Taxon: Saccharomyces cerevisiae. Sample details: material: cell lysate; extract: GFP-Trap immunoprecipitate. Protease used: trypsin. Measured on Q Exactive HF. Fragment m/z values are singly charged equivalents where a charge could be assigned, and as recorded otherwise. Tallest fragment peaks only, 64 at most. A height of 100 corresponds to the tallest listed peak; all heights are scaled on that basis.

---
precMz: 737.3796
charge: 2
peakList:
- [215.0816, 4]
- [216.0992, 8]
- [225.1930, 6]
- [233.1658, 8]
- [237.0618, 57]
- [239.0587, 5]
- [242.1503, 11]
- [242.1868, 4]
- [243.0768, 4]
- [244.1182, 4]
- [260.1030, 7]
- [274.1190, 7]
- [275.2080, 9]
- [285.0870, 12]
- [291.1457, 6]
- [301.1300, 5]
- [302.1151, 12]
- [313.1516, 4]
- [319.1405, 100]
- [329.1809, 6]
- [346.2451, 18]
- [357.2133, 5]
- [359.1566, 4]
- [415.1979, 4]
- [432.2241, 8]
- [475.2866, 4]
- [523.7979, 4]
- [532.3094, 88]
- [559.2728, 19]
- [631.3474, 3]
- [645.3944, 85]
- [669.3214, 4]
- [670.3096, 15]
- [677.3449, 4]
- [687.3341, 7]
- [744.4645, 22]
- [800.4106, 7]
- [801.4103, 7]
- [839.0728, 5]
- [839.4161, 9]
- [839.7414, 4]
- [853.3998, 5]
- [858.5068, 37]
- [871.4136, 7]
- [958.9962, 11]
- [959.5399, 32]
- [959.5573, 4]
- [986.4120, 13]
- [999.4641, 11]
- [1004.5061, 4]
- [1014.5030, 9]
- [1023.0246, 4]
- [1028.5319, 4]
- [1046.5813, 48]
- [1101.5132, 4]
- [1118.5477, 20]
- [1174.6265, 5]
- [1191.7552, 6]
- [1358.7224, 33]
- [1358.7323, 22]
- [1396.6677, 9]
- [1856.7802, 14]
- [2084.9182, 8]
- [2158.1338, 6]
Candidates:
1. DPSQSTNVLGEAKK [confident]
Formula: C61H104N18O24
Theoretical neutral mass: 1472.7471 Da
Bonds covered: 12 of 13
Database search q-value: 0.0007
Organism: Staphylococcus aureus
Measured neutral mass: 1472.745 Da
Specificity: one end was not made by the enzyme
Order not fixed by the main ion series: none
Explained peaks:
- y2+, 275.21
- int PSQ, 313.15
- int EAK, 329.18
- y3+, 346.25
- y4+, 475.29
- y10++, 523.80
- y5+, 532.31
- y12++, 631.35
- y6+, 645.39
- y7+, 744.46
- y8+, 858.51
- y9+, 959.56
- b10+, 999.46
- y10+, 1046.58
- y11+, 1174.63
- y13+, 1358.73